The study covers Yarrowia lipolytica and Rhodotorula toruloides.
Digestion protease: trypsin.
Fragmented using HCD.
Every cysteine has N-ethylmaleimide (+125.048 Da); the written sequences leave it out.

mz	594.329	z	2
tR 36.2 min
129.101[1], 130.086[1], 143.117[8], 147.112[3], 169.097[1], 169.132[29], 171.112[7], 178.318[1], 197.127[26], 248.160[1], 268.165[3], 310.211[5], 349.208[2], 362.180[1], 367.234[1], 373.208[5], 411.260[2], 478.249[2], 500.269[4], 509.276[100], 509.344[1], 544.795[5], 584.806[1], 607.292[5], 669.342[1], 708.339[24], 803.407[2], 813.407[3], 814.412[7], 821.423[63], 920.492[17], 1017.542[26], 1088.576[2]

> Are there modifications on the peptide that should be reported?
The answer is no.

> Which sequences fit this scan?
VAPVITEETTK
Probability correct: 99%

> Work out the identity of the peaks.
m/z 509.276: y9^2
m/z 821.423: y7
m/z 169.132: int. PV-CO
m/z 197.127: int. PV
m/z 1017.542: y9
m/z 708.339: y6
m/z 920.492: y8
m/z 143.117: a2
m/z 171.112: b2
m/z 310.211: int. PVI
m/z 544.795: y10^2
m/z 607.292: y5
m/z 500.269: y9-H2O^2
m/z 147.112: y1
m/z 268.165: b3
m/z 349.208: y3
m/z 478.249: y4
m/z 803.407: y7-H2O
m/z 1088.576: y10
m/z 411.260: int. PVIT
m/z 367.234: b4
m/z 669.342: int. PVITEE
m/z 169.097: int. AP
m/z 248.160: y2
m/z 130.086: y1-NH3
m/z 129.101: y1-H2O

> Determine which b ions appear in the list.
b2, b3 and b4.